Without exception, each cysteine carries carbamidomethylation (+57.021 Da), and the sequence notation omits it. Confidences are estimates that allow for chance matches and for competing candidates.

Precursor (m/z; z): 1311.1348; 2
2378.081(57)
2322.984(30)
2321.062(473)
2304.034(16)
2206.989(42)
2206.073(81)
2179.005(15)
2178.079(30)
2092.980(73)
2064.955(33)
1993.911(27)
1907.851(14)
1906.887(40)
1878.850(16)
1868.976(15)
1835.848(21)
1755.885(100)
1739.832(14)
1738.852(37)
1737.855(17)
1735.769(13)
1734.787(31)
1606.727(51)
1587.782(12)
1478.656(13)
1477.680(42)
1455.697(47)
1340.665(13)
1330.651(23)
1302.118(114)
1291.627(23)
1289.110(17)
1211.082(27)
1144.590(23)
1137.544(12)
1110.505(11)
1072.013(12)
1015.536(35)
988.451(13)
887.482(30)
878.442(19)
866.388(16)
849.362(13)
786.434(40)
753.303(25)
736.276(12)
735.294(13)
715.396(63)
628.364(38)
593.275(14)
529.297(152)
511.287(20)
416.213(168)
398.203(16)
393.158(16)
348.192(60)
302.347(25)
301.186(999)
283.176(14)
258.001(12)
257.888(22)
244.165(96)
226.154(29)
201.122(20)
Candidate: SIFMNCLPATRGEEQTASVIDGPK
Chance of being right: 0.99
Modified residues: only the fixed ones | Theoretical neutral mass: 2620.2625 Da | Share of listed intensity explained: 90% | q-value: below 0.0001
What each peak is: 201.122 -> b2, 226.154 -> y2-18, 244.165 -> y2, 283.176 -> y3-18, 301.186 -> y3, 348.192 -> b3, 393.158 -> int. FMN, 398.203 -> y4-18, 416.213 -> y4, 511.287 -> y5-18, 529.297 -> y5, 593.275 -> b5, 628.364 -> y6, 715.396 -> y7, 735.294 -> b6-18, 736.276 -> b6-17, 753.303 -> b6, 786.434 -> y8, 849.362 -> b7-17, 866.388 -> b7, 878.442 -> y17^2+, 887.482 -> y9, 988.451 -> b18-18^2+, 1015.536 -> y10, 1072.013 -> y20^2+, 1137.544 -> y21^2+, 1144.590 -> y11, 1211.082 -> y22^2+, 1291.627 -> b11, 1302.118 -> precursor-18^2+, 1330.651 -> y13, 1477.680 -> b13, 1587.782 -> y15, 1606.727 -> b14, 1734.787 -> b15, 1737.855 -> y17-18, 1738.852 -> y17-17, 1755.885 -> y17, 1835.848 -> b16, 1868.976 -> y18, 1906.887 -> b17, 1993.911 -> b18, 2092.980 -> b19, 2206.073 -> b20, 2304.034 -> b21-17, 2321.062 -> b21, 2378.081 -> b22

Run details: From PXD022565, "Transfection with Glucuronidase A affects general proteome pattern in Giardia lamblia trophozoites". Source organism: Giardia duodenalis assemblage B. Sample details: strain: WBC6; material: trophozoites; genotype: wild type (untransfected); medium: modified TYI-S-33. Proteolysis was carried out with trypsin. Fragment spectra were generated by HCD and measured on Q Exactive HF.